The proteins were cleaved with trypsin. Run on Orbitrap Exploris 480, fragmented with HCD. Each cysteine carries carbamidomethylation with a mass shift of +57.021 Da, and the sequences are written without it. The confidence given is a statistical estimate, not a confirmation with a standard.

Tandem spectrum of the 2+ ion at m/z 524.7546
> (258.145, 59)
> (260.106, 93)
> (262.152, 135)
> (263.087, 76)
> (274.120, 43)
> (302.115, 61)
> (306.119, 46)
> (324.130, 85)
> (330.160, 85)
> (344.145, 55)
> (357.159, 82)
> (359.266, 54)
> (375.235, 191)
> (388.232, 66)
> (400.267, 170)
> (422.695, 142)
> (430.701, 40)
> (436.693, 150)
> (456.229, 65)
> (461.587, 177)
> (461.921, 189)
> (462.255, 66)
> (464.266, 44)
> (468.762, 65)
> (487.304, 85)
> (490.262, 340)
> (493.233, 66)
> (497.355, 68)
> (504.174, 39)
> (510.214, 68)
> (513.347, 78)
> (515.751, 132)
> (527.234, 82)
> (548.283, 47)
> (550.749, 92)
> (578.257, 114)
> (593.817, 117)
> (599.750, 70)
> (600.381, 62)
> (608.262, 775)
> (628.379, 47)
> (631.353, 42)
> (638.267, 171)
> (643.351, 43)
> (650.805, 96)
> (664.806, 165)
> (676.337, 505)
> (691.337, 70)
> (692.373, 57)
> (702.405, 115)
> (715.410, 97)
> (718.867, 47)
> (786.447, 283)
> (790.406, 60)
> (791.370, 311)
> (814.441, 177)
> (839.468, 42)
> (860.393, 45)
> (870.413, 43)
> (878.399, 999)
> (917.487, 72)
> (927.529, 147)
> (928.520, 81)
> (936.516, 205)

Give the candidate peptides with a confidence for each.
GLSDWDISR
Confidence: confident

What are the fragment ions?
258.15 -> b3 | 262.15 -> y2 | 330.16 -> y5-NH3^2 | 375.24 -> y3 | 430.70 -> y7-H2O^2 | 490.26 -> y4 | 504.17 -> SDWD internal | 515.75 -> prec-H2O^2 | 676.34 -> y5 | 791.37 -> y6 | 860.39 -> y7-H2O | 878.40 -> y7
Probably mixed in: HADWQPHLDDLVK [z=3] - 324.13 -> b3 | 359.27 -> y3 | 510.21 -> b4 | 638.27 -> b5 | 702.41 -> y6 | 839.47 -> y7 | 936.52 -> y8